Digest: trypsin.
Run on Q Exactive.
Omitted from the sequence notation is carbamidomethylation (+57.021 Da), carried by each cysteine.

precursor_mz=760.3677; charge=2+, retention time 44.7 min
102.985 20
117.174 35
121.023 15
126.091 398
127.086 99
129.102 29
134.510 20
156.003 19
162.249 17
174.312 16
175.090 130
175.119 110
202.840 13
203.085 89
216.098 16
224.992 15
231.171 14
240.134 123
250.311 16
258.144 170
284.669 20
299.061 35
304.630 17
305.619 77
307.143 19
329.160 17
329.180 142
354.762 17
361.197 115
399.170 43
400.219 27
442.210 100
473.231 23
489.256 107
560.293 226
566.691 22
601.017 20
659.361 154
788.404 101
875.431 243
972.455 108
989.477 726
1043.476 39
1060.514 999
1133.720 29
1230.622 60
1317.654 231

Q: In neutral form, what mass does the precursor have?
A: From (m/z − 1.00728) × 2 we get 1518.721 Da.

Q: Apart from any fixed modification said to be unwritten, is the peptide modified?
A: Yes: acetylation on K4.

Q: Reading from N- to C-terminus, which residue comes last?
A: It is arginine (R).

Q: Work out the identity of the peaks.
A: y1 +R (175.119), y2 +W (361.197), y3 +Q (489.256), y4 +A (560.293), y5 +V (659.361), y6 +E (788.404), y7 +S (875.431), y8 +N (989.477), y9 +A (1060.514), y10 +K(+42.01) (1230.622), y11 +S (1317.654), b2 +AM (203.085), y8-NH3 (972.455), b4-H2O (442.210), a2 (175.090), internal-SK(+42.01)-H2O (240.134), internal-SK(+42.01) (258.144), internal-SK(+42.01)A (329.180), immonium K(ac)-NH3 (126.091)

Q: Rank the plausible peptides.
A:
1. AMSK(+42.01)ANSEVAQWR | secure

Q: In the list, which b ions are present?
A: b2.

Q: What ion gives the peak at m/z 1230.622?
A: m/z: 1230.622 | Ion: y10 | Description: the last 10 residues (KANSEVAQWR), charge 1+

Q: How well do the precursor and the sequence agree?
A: Compared with the calculated m/z (760.3697), the error amounts to -2.7 ppm.